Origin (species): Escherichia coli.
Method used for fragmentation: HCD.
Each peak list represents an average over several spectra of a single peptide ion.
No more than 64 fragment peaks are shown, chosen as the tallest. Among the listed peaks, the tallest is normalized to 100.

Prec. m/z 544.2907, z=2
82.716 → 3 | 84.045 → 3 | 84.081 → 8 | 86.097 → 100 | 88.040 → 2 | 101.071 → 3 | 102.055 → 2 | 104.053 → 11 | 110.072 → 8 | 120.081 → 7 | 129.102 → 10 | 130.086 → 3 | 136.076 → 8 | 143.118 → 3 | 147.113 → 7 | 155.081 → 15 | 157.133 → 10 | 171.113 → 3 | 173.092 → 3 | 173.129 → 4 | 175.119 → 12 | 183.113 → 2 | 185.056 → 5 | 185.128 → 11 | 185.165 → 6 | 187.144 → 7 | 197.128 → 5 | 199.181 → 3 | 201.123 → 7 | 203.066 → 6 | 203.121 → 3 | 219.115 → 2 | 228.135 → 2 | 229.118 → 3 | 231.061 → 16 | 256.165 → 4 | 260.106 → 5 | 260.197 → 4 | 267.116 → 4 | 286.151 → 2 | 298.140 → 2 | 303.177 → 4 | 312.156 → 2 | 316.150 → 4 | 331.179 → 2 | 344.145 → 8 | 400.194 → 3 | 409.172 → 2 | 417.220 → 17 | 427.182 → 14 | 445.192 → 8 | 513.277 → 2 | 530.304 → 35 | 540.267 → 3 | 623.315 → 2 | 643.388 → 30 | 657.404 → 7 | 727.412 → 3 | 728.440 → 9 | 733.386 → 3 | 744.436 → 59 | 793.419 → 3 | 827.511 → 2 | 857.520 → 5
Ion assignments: 84.045 (immonium Q-NH3); 86.097 (immonium L/I); 88.040 (a1); 101.071 (immonium Q); 175.119 (y1); 201.123 (int DI-CO); 203.066 (a2); 228.135 (int LN); 229.118 (int DI); 231.061 (b2); 286.151 (y2-NH3); 303.177 (y2); 316.150 (a3); 344.145 (b3); 400.194 (y3-NH3); 417.220 (y3); 427.182 (b4-H2O); 445.192 (b4); 513.277 (y4-NH3); 530.304 (y4); 540.267 (b5-H2O); 643.388 (y5); 727.412 (y6-NH3); 744.436 (y6); 857.520 (y7)
Likeliest peptide: DDITLLNQR
Conf.: 0.99
Competing matches: none close
Modified residues: none | Share of listed intensity explained: 64% | Order not shown by the fragments: none